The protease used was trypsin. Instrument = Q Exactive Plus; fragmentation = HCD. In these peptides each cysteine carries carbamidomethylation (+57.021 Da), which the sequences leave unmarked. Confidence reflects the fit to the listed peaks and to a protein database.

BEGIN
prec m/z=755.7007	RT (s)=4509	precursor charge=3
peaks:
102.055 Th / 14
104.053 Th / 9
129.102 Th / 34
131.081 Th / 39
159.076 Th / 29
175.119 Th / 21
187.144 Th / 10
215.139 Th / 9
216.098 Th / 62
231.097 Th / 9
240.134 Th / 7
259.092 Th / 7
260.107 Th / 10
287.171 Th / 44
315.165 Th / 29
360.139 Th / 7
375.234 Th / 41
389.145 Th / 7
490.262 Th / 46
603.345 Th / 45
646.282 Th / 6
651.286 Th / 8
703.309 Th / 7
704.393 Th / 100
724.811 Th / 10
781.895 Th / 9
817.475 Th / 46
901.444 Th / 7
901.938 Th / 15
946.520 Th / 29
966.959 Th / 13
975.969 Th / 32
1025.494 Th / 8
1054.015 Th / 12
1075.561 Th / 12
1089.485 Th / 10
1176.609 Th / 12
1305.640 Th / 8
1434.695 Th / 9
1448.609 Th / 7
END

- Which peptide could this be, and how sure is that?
  SAGVMQEKEETEELTLDSIR - 0.99

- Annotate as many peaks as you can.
  y1 175.119
y3 375.234
y4 490.262
y5 603.345
y6 704.393
y7 817.475
y8 946.520
y9 1075.561
y10 1176.609
y11 1305.640
y12 1434.695
y13++ 781.895
y16++ 975.969
y17++ 1025.494
y18++ 1054.015
b2 159.076
b3 216.098
b4 315.165
b7 703.309
b10 1089.485
b13 1448.609
b13++ 724.811
y15-H2O++ 901.444
y15-NH3++ 901.938
y16-H2O++ 966.959
b12-H2O++ 651.286
a2 131.081
a4 287.171
internal LT-CO 187.144
internal LT 215.139
internal ET 231.097
internal EE 259.092
internal MQ 260.107
internal EET 360.139
internal MQE 389.145
immonium E 102.055
immonium M 104.053

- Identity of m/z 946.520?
  The peak at m/z 946.520 is y8: the last 8 residues (ELTLDSIR), charge 1+.